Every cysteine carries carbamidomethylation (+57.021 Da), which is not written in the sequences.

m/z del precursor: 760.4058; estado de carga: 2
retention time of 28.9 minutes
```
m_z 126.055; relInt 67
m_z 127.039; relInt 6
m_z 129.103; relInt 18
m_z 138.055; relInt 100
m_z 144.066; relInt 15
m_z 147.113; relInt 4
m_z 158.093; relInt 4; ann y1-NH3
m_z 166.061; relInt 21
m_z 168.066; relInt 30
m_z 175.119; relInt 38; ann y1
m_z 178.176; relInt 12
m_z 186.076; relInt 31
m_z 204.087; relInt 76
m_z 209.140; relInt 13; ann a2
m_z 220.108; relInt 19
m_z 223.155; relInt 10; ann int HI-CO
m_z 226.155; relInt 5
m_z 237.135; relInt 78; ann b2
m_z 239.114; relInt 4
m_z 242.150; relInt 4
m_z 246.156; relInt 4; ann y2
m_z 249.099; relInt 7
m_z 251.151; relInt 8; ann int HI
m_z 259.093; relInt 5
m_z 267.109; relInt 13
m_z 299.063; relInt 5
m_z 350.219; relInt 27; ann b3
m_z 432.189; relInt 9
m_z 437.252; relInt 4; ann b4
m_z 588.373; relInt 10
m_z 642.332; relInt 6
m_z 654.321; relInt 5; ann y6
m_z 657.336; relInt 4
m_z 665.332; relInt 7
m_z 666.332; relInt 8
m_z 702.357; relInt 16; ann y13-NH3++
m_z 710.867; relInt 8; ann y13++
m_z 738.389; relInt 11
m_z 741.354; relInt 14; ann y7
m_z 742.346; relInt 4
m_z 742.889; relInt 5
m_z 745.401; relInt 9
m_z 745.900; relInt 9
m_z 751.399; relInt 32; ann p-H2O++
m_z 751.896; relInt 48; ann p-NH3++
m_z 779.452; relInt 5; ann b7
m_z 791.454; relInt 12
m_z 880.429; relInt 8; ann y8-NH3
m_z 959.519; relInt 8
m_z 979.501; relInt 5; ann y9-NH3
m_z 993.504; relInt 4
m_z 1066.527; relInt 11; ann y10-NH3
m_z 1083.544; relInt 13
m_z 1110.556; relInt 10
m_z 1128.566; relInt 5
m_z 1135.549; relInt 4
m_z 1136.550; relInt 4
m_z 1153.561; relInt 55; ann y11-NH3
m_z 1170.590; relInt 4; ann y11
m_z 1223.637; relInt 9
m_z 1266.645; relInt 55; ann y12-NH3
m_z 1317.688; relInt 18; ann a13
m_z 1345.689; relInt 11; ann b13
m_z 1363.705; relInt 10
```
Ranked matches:
* VHISSVRSGYSTAR | 99%
Formula: C64H106N22O21 | Calculated mass: 1518.7903 Da | Share of listed intensity explained: 44% | Bond coverage: 8 of 13 | Order taken from the database: S5-R7, G9-T12

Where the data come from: Digest: trypsin. The instrument was Orbitrap Fusion Lumos, and the fragmentation method was HCD.